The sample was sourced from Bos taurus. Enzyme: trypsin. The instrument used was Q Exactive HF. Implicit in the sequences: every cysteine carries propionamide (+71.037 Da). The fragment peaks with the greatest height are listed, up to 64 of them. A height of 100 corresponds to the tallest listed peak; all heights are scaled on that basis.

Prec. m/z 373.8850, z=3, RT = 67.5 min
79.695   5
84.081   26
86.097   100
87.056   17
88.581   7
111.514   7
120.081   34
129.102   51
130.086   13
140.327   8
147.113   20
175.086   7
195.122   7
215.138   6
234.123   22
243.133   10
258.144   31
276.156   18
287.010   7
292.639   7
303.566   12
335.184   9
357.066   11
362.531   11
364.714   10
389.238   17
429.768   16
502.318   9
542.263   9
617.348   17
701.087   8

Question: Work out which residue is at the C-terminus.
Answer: Lysine [K].

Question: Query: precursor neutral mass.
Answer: 1118.633 Da, the result of (m/z minus 1.00728) times 3.

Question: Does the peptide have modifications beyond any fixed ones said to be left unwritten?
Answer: None.

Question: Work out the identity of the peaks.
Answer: imm K-NH3 84.081, imm L/I 86.097, a1 87.056, imm F 120.081, y1-H2O 129.102, y1-NH3 130.086, y1 147.113, y3^2 195.122, LE-CO internal 215.138, a2 234.123, LE internal 243.133, y2-H2O 258.144, y2 276.156, y6-NH3^2 364.714, y3 389.238, y7^2 429.768, y4 502.318, y5 617.348

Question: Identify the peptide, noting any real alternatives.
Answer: NFLKDLLEK
Posterior probability: 99%
Also possible: none

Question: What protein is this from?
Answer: Calbindin (CALB1, P04467), residues 125 to 133.

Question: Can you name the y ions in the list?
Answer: y1, y2, y3, y4, y5 and y7.

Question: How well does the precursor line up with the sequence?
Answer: Calculated m/z: 373.8851; error: -0.3 ppm.